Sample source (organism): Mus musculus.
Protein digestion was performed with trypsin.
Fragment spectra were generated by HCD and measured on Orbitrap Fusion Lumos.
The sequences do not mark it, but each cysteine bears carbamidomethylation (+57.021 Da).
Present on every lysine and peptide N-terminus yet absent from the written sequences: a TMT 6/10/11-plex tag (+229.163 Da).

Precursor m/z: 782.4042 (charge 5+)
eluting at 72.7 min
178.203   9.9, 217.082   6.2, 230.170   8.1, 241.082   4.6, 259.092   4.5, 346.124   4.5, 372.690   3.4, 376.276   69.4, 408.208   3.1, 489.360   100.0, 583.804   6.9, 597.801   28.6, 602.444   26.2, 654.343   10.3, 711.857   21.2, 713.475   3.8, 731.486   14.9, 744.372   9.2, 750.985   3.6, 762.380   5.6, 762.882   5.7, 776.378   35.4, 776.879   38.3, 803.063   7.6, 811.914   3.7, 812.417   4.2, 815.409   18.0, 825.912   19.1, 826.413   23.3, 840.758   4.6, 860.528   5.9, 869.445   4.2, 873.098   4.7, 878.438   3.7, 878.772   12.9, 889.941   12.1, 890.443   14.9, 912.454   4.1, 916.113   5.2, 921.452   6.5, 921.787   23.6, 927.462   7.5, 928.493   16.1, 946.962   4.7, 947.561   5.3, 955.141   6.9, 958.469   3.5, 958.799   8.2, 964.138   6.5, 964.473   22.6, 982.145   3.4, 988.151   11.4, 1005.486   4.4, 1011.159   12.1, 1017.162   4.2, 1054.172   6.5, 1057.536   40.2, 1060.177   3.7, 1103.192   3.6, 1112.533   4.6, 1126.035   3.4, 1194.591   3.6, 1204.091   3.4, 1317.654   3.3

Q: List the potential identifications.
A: EQQEAIEHIDEVQNEIDRLNEQASEEILK (secure, 99%)

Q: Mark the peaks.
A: int(SE) (217.082), intact tag (230.170), int(EE-H2O) (241.082), int(EE) (259.092), int(SEE) (346.124), y1 (376.276), y2 (489.360), b8++ (597.801), y3 (602.444), b9++ (654.343), b10++ (711.857), y4-H2O (713.475), y4 (731.486), b4 (744.372), b11++ (776.378), b11++ isotope (776.879), b5 (815.409), b12++ (825.912), b12++ isotope (826.413), y5 (860.528), b20+++ (878.438), b13++ (889.941), b13++ isotope (890.443), b21+++ (921.452), b6 (928.493), b14++ (946.962), y6 (947.561), b22+++ (964.138), b7 (1057.536), b8 (1194.591)

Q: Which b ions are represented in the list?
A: b4, b5, b6, b7, b8, b9, b10, b11, b12, b13, b14, b20, b21 and b22.